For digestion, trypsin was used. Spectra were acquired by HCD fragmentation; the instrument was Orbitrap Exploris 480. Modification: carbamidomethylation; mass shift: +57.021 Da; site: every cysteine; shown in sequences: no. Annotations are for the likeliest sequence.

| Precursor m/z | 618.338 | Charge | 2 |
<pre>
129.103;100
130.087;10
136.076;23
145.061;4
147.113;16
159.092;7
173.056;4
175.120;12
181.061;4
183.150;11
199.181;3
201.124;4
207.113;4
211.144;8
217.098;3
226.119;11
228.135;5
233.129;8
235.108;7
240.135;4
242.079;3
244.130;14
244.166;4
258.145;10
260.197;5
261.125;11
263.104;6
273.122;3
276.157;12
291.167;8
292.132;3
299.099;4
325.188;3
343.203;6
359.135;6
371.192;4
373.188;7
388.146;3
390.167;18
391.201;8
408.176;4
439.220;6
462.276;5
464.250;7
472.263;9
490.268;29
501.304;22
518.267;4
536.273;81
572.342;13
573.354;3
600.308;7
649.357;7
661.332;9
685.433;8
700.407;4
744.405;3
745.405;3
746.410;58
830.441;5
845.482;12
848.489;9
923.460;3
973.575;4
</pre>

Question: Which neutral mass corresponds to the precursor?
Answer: Computed: 1234.661 Da. Method: (m/z − 1.00728) × 2.

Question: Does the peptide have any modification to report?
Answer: No.

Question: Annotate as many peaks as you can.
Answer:
147.113 y1
276.157 y2
439.220 y3
536.273 y4
649.357 y5
746.410 y6
845.482 y7
973.575 y8
263.104 b2
391.201 b3
490.268 b4
700.407 b6
129.103 y1-H2O
130.087 y1-NH3
258.145 y2-H2O
518.267 y4-H2O
373.188 b3-H2O
235.108 a2
462.276 a4
183.150 int. PL-CO
211.144 int. PL
233.129 int. PY-CO
244.130 int. DK
261.125 int. PY
390.167 int. PYE
600.308 int. PLPYE
136.076 immonium Y

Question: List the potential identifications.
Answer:
1) FDKVPLPYEK, probability 0.99
Looks chimeric with: DGSGAYLAPIGSK/2 at m/z 618.31, with b2 173.056, y3 291.167, b5 388.146, y5 501.304, y6 572.342, y8 848.489